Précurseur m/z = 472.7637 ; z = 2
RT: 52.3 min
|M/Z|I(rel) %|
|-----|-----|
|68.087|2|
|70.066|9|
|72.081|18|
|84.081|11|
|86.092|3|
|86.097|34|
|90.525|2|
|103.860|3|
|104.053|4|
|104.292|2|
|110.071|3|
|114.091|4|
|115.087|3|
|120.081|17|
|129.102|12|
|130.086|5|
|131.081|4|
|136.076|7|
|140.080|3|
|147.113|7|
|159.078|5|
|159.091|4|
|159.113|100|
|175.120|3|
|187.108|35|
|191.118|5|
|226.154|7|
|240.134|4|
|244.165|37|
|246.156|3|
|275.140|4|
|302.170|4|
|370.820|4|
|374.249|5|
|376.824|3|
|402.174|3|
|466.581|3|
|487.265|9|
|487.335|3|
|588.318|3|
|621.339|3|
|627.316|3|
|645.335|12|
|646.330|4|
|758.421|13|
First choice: SVLGTGWPK 0.99
Molecular formula: C44H69N11O12
Explained intensity: 76%
Bonds covered: 6 of 8
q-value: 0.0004
Source protein: HECT domain E3 ubiquitin protein ligase 4 (Hectd4, E9Q2E4)
Order not fixed by the main ion series: S1-V2, G6-W7
Peak annotations: 159.113 [a2+] | 244.165 [y2+] | 187.108 [b2+] | 86.097 [L/I immonium] | 72.081 [V immonium] | 758.421 [y7+] | 129.102 [y1-H2O+] | 645.335 [y6+] | 84.081 [K-NH3 immonium] | 487.265 [y4+] | 70.066 [P immonium] | 147.113 [y1+] | 226.154 [y2-H2O+] | 130.086 [y1-NH3+] | 159.078 [internal GT] | 159.091 [W immonium] | 131.081 [internal GT-CO] | 588.318 [y5+] | 402.174 [internal GTGW]

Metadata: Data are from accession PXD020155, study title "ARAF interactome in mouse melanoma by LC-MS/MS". Material from Mus musculus was analysed. NP40 lysis; anti-ARAF immunoprecipitation with protein-A magnetic beads; on-bead trypsin/LysC digestion; C18 StageTip desalting; nanoLC on a 50 cm C18 column; Q Exactive HF-X, data-dependent top-20 HCD, label-free. Digestion was done with trypsin. The instrument was Q Exactive HF-X, and the fragmentation method was HCD.